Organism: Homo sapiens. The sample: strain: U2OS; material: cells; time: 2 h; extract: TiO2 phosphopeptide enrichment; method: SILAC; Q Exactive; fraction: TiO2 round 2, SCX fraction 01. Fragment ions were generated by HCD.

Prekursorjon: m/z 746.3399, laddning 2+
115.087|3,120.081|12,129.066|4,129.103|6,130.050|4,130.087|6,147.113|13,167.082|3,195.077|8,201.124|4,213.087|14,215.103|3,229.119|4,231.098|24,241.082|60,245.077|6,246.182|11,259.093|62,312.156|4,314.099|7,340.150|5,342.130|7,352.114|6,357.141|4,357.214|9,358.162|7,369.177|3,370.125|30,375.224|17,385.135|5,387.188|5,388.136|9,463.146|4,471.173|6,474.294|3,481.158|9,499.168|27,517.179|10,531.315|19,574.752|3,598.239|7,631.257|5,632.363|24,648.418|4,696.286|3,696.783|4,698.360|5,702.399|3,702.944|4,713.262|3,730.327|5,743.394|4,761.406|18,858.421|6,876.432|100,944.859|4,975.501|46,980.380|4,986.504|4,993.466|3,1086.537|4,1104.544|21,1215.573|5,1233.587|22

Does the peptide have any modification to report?
No reportable modification.

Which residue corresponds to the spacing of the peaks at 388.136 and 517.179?
The two peaks differ by 129.043; this matches glutamate (E), residue mass 129.043.

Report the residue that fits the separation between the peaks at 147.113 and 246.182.
Peak-to-peak difference 99.069; matches valine (V), residue mass 99.068.

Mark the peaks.
147.113 y1 +K, 246.182 y2 +V, 375.224 y3 +E, 474.294 y4 +V, 531.315 y5 +G, 632.363 y6 +T, 761.406 y7 +E, 876.432 y8 +D, 975.501 y9 +V, 1104.544 y10 +E, 1233.587 y11 +E, 259.093 b2 +EE, 388.136 b3 +E, 517.179 b4 +E, 129.103 y1-H2O, 130.087 y1-NH3, 357.214 y3-H2O, 743.394 y7-H2O, 858.421 y8-H2O, 1086.537 y10-H2O, 1215.573 y11-H2O, 241.082 b2-H2O, 370.125 b3-H2O, 499.168 b4-H2O, 598.239 b5-H2O, 713.262 b6-H2O, 231.098 a2, 201.124 int EV-CO, 215.103 int VD, 229.119 int EV, 245.077 int DE, 340.150 int EEV-H2O, 358.162 int EEV, 387.188 int ETGV

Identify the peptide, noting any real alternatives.
- EEEEVDETGVEVK	very high

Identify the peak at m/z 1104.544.
The m/z 1104.544 peak is y10, meaning the last 10 residues (EVDETGVEVK), charge 1+.

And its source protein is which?
Nascent polypeptide-associated complex subunit alpha (NACA, Q13765), residues 167 to 179 (shared; other genes: 1).

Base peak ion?
Peak m/z 876.432 -> y8: the last 8 residues (DETGVEVK), charge 1+.